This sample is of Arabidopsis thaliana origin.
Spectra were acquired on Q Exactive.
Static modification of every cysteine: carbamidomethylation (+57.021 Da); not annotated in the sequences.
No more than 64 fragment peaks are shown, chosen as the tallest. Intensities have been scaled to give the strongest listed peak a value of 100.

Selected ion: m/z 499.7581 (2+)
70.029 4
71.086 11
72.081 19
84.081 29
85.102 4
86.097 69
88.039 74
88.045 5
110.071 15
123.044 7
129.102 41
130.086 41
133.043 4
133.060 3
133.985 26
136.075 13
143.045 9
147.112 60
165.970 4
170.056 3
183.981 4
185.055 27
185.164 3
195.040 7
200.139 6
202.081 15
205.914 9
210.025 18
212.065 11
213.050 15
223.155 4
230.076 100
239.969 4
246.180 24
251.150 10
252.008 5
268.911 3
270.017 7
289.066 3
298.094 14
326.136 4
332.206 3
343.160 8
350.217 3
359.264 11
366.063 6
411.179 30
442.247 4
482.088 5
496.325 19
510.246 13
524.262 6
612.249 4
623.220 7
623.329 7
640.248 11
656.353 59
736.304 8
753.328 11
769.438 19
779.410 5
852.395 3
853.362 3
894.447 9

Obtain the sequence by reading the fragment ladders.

Precursor m/z 499.7581, charge 2+, neutral mass 997.502 Da.

y series, read from the C-terminus, starting from water plus a proton (19.018):
y1 147.112: +128.094 = K
y2 246.180: +99.068 = V
y3 359.264: +113.084 = L/I
y4 496.325: +137.061 = H
y5 656.353: +160.028 = C(+57.02)
y6 769.438: +113.085 = L/I
Whole peptide (MH+) minus the last y ion: 229.07 = a mass that would fit D + N

Reading the b ions from the N-terminus, with a proton (1.007) as the start:
b2 230.076: +229.069 = a mass that would fit D + N
b3 343.160: +113.084 = L/I
b5 640.248: +297.088 = a mass that would fit C(+57.02) + H
b6 753.328: +113.080 = L/I
b7 852.395: +99.067 = V
Between the last b ion and the whole peptide (MH+ - H2O): 128.10 = K

Together the steps give [gap 229.069]LCHLVK, with each open stretch written as its mass. L = Leu or Ile.

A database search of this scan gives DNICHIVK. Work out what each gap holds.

229.069 Da is DN, whose residues add up to 229.070.
Whole peptide: calculated 997.502 Da, measured 997.502.

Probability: 0.99
Labelled peaks: 72.081 immonium V | 84.081 immonium K-NH3 | 86.097 immonium L/I | 88.039 a1+ | 110.071 immonium H | 129.102 y1-H2O+ | 130.086 y1-NH3+ | 133.043 immonium C(cam) | 147.112 y1+ | 202.081 a2+ | 212.065 b2-H2O+ | 213.050 b2-NH3+ | 223.155 internal HI-CO | 230.076 b2+ | 246.180 y2+ | 251.150 internal HI | 298.094 internal CH | 326.136 b3-NH3+ | 343.160 b3+ | 350.217 internal HIV | 359.264 y3+ | 411.179 internal ICH | 442.247 y7++ | 496.325 y4+ | 510.246 internal CHIV | 524.262 internal ICHI | 612.249 a5+ | 623.220 b5-NH3+ | 640.248 b5+ | 656.353 y5+ | 736.304 b6-NH3+ | 753.328 b6+ | 769.438 y6+ | 852.395 b7+